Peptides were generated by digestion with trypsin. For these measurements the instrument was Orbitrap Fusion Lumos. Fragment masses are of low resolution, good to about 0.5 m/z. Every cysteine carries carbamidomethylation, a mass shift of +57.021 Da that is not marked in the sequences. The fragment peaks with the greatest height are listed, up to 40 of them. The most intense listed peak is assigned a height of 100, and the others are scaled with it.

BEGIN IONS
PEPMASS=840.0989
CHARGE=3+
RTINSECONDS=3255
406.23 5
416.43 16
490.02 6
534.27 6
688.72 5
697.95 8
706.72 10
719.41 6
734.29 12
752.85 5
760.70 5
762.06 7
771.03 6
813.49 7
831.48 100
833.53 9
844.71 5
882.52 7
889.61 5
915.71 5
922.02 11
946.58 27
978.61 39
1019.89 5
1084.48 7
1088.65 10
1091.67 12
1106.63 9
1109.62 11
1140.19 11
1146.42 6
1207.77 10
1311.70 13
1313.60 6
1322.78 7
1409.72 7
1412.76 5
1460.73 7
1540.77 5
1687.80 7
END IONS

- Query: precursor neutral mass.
  That works out to 2517.275 Da: (m/z − 1.00728) × 3.

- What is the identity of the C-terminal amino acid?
  Lysine (K)

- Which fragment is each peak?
  y8 = 831.48; y9 = 978.61; b9 = 946.58; y8²⁺ = 416.43; b12 = 1311.70; b10-H2O or b20-H2O²⁺ = 1091.67; y7 = 734.29; b10 = 1109.62; y11 = 1207.77; b13²⁺ = 706.72; y10-H2O or y20-H2O²⁺ = 1088.65; y10 = 1106.63; b8 = 833.53; b13-H2O²⁺ = 697.95; b14-H2O²⁺ = 762.06; y12 = 1322.78; y13 = 1409.72; y8-H2O = 813.49; b15 = 1687.80; y5 = 534.27; y21²⁺ = 1146.42; b14²⁺ = 771.03; y9²⁺ = 490.02; b15²⁺ = 844.71; b13 = 1412.76; y4 = 406.23; b14 = 1540.77

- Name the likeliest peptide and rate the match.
  KVPQGPPEIYSDTQFPSLQSTAK - high, 99%

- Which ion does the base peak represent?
  Peak m/z 831.48 -> y8: the last 8 residues (PSLQSTAK), charge 1+.

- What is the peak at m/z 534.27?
  Identity of m/z 534.27: y5 - the last 5 residues (QSTAK), charge 1+.